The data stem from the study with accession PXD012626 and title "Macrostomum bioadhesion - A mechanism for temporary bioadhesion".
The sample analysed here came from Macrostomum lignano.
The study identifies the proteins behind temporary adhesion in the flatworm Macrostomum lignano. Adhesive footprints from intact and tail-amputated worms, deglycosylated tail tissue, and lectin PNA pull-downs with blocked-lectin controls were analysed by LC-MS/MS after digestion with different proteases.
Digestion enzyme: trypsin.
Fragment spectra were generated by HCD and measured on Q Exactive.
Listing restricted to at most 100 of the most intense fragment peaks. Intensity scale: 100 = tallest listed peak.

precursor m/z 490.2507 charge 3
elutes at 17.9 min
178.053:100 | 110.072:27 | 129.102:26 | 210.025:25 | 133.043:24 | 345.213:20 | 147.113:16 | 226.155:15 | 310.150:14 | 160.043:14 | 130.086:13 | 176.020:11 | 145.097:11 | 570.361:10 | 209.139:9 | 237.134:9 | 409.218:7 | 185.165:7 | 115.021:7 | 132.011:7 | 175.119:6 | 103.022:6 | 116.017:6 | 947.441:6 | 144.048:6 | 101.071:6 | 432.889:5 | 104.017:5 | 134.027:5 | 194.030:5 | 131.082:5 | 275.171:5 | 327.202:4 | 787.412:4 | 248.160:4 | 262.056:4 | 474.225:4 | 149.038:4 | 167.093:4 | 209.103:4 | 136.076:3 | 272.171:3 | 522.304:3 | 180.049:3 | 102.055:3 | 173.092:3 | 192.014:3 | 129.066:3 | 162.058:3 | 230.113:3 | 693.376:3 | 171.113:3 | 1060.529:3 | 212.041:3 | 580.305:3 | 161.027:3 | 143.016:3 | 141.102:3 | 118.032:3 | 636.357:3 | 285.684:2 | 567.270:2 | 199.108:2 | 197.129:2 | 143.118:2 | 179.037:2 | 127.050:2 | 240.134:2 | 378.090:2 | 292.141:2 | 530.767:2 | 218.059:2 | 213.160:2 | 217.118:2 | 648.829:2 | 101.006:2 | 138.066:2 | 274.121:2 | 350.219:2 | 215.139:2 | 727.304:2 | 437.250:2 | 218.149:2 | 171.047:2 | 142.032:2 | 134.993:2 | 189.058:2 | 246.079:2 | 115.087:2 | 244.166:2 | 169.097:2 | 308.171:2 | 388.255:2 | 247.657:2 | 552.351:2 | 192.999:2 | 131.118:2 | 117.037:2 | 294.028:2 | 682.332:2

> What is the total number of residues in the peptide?
Residue count: 13.

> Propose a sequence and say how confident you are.
- TAHVIC(cam)GC(cam)PKPTK, confident, 99%

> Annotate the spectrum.
y1 at 147.113 | y2 at 248.160 | y3 at 345.213 | y5 at 570.361 | y5^2 at 285.684 | y7 at 787.412 | y8 at 947.441 | y8^2 at 474.225 | y9 at 1060.529 | y9^2 at 530.767 | y10^2 at 580.305 | y11^2 at 648.829 | y11^3 at 432.889 | b2 at 173.092 | b3 at 310.150 | b4 at 409.218 | b5 at 522.304 | b6 at 682.332 | y1-H2O at 129.102 | y1-NH3 at 130.086 | y3-H2O at 327.202 | y5-H2O at 552.351 | b3-H2O at 292.141 | a2 at 145.097 | int(AHV) at 308.171 | int(HVI) at 350.219 | int(C(cam)GC(cam)) at 378.090 | imm(H) at 110.072 | imm(C(cam)) at 133.043